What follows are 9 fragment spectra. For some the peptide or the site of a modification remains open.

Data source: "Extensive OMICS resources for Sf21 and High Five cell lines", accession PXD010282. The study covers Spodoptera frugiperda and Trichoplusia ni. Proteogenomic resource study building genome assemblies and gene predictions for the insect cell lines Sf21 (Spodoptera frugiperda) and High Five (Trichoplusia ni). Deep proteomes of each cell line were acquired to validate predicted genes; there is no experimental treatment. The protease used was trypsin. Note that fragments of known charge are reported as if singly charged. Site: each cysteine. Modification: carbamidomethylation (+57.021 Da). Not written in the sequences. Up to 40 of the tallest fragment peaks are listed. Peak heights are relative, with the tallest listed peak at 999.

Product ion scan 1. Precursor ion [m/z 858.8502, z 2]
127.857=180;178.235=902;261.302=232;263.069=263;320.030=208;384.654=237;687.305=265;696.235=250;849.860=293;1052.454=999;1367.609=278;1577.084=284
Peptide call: M[+15.9949]DSSEVSSNTTNEGSR
Confidence in the match: 60%
Close rivals: another sequence or form (prob. 40%)
Fragment assignments:
| m/z | ion |
|---|---|
| 1052.454 | y10 |
| 1367.609 | y13 |
| 263.069 | b2 |
| 849.860 | parent-H2O²⁺ |

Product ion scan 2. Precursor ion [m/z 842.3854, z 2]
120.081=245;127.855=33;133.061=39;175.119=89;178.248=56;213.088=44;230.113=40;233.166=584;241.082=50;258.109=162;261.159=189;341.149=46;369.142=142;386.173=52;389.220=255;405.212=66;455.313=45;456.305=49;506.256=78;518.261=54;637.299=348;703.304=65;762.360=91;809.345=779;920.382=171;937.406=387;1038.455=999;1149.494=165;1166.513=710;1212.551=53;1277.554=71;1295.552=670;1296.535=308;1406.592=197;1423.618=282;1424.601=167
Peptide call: FIQEQTQGDMTTER
Confidence in the match: 99%
Fragment assignments:
| m/z | ion |
|---|---|
| 175.119 | y1 |
| 405.212 | y3 |
| 506.256 | y4 |
| 637.299 | y5 |
| 809.345 | y7 |
| 937.406 | y8 |
| 1038.455 | y9 |
| 1166.513 | y10 |
| 1295.552 | y11 |
| 1423.618 | y12 |
| 261.159 | b2 |
| 389.220 | b3 |
| 518.261 | b4 |
| 920.382 | y8-NH3 |
| 1149.494 | y10-NH3 |
| 1277.554 | y11-H2O |
| 1406.592 | y12-NH3 |
| 703.304 | y12-H2O²⁺ |
| 233.166 | a2 |
| 230.113 | internal QT |
| 258.109 | internal QE |
| 120.081 | immonium F |

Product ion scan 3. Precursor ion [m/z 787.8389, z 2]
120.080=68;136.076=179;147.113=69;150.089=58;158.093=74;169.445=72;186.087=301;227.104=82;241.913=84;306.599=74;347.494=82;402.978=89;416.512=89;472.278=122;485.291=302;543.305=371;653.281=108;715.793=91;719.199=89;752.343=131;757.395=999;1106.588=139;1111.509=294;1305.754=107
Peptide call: NADYMDIVDEDFK
Confidence in the match: 90%
Fragment assignments:
| m/z | ion |
|---|---|
| 147.113 | y1 |
| 653.281 | y5 |
| 752.343 | y6 |
| 1111.509 | y9 |
| 186.087 | b2 |
| 158.093 | a2 |
| 120.080 | immonium F |
| 136.076 | immonium Y |

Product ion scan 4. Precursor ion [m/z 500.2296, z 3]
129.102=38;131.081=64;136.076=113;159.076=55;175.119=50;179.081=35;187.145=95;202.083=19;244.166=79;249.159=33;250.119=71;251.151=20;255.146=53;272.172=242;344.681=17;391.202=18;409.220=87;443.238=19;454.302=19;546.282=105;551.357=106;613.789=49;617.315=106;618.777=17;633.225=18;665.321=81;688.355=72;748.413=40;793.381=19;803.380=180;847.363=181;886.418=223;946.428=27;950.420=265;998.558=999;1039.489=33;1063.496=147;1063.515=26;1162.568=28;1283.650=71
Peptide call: ASNYLM[+15.9949]DAAHSFR
Confidence in the match: 99%
Fragment assignments:
| m/z | ion |
|---|---|
| 175.119 | y1 |
| 409.220 | y3 |
| 546.282 | y4 |
| 617.315 | y5 |
| 688.355 | y6 |
| 344.681 | y6²⁺ |
| 803.380 | y7 |
| 950.420 | y8 |
| 1063.496 | y9 |
| 613.789 | y10²⁺ |
| 159.076 | b2 |
| 391.202 | y3-H2O |
| 886.418 | y8-CH4SO |
| 1162.568 | y10-CH4SO |
| 131.081 | a2 |
| 136.076 | immonium Y |

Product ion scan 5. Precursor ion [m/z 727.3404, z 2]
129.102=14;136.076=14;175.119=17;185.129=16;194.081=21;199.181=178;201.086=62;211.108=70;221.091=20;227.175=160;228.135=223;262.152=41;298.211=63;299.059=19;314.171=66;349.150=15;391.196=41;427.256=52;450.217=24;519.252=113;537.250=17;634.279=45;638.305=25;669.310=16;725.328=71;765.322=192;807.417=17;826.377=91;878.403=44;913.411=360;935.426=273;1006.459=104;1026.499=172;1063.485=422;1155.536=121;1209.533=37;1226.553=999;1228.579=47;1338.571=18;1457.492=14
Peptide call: VQYGAGIMDQESR
Confidence in the match: 99%
Fragment assignments:
| m/z | ion |
|---|---|
| 175.119 | y1 |
| 262.152 | y2 |
| 634.279 | y5 |
| 765.322 | y6 |
| 878.403 | y7 |
| 1006.459 | y9 |
| 1226.553 | y11 |
| 228.135 | b2 |
| 391.196 | b3 |
| 519.252 | b5 |
| 935.426 | b9 |
| 1063.485 | b10 |
| 1209.533 | y11-NH3 |
| 211.108 | b2-NH3 |
| 221.091 | internal YG |
| 349.150 | internal QYG |
| 136.076 | immonium Y |

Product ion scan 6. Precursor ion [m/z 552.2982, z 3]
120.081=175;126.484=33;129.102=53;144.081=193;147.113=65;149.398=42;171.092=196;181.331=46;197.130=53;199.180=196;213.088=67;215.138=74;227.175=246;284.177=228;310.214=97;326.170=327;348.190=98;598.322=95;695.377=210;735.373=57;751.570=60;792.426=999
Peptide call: APAAPMRPAPPSAAPPR
Confidence in the match: 60%
Close rivals: another sequence or form (prob. 40%)
Fragment assignments:
| m/z | ion |
|---|---|
| 598.322 | y6 |
| 695.377 | b7 |
| 348.190 | b7²⁺ |
| 792.426 | b8 |
| 735.373 | y15-NH3²⁺ |

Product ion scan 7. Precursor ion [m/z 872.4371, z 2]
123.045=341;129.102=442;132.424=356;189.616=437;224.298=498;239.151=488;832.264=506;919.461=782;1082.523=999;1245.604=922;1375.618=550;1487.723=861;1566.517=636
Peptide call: KQIEYYFSPDNLAR
Confidence in the match: 90%
Fragment assignments:
| m/z | ion |
|---|---|
| 919.461 | y8 |
| 1082.523 | y9 |
| 1245.604 | y10 |
| 1487.723 | y12 |
| 239.151 | b2-H2O |

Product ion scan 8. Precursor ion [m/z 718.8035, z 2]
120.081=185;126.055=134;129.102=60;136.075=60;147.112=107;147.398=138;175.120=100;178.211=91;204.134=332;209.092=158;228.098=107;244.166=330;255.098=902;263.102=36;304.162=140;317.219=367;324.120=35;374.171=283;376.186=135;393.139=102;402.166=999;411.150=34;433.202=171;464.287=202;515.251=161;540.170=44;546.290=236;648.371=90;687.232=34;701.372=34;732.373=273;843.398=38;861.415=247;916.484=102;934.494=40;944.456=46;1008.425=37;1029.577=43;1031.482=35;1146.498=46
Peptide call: EPDSM[+15.9949]EWLEER
Confidence in the match: 99%
Fragment assignments:
| m/z | ion |
|---|---|
| 175.120 | y1 |
| 304.162 | y2 |
| 433.202 | y3 |
| 546.290 | y4 |
| 732.373 | y5 |
| 861.415 | y6 |
| 843.398 | y6-H2O |
| 944.456 | y7-CH4SO |
| 1031.482 | y8-CH4SO |
| 209.092 | b2-H2O |
| 324.120 | b3-H2O |
| 411.150 | b4-H2O |
| 687.232 | b6-H2O |

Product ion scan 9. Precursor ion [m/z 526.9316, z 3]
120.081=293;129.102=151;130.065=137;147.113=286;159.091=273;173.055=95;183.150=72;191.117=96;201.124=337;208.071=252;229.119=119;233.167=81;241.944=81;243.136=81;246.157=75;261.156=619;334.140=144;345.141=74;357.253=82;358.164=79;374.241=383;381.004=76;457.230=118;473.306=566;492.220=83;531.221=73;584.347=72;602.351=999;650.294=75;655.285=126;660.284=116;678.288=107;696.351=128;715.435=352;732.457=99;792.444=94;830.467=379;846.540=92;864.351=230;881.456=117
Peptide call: FADWSAADIEVLNK
Confidence in the match: 99%
Fragment assignments:
| m/z | ion |
|---|---|
| 147.113 | y1 |
| 261.156 | y2 |
| 374.241 | y3 |
| 473.306 | y4 |
| 602.351 | y5 |
| 715.435 | y6 |
| 830.467 | y7 |
| 334.140 | b3 |
| 678.288 | b6 |
| 864.351 | b8 |
| 129.102 | y1-H2O |
| 584.347 | y5-H2O |
| 660.284 | b6-H2O |
| 191.117 | a2 |
| 650.294 | a6 |
| 201.124 | internal DI-CO |
| 229.119 | internal DI |
| 243.136 | internal IE |
| 345.141 | internal SAAD |
| 457.230 | internal DIEV |
| 120.081 | immonium F |
| 159.091 | immonium W |